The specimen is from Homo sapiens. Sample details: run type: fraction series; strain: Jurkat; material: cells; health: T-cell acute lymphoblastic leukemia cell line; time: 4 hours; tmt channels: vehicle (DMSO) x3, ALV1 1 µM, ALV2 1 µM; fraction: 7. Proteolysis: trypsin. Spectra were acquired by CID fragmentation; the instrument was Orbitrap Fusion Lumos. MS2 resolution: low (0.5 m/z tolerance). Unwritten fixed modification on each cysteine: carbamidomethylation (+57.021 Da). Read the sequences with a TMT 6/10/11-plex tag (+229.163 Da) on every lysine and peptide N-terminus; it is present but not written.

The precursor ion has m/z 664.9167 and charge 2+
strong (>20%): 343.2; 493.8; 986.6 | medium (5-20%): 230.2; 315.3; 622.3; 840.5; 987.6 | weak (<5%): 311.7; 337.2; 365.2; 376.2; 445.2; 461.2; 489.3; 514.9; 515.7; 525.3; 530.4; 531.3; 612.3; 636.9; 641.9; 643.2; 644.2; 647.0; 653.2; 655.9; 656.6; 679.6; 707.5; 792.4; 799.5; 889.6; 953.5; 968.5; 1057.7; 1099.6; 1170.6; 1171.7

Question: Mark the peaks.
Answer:
  622.3 y6
  792.4 y8 +GI
  889.6 y9 +P
  986.6 y10 +P
  493.8 y10(2+)
  343.2 b1 +I
  707.5 b5
  315.3 a1
  655.9 p-H2O(2+)
  987.6 y10 M+1

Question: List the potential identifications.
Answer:
1. IPPGIPPGVPR (very high, 99%)

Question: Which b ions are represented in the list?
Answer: b1 and b5.

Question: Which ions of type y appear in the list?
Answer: y6, y8, y9 and y10.

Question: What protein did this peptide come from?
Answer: Isoform 5 of Dynamin-2 (DNM2, P50570-5), residues 838 to 848.

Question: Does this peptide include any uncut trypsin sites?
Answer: None were missed.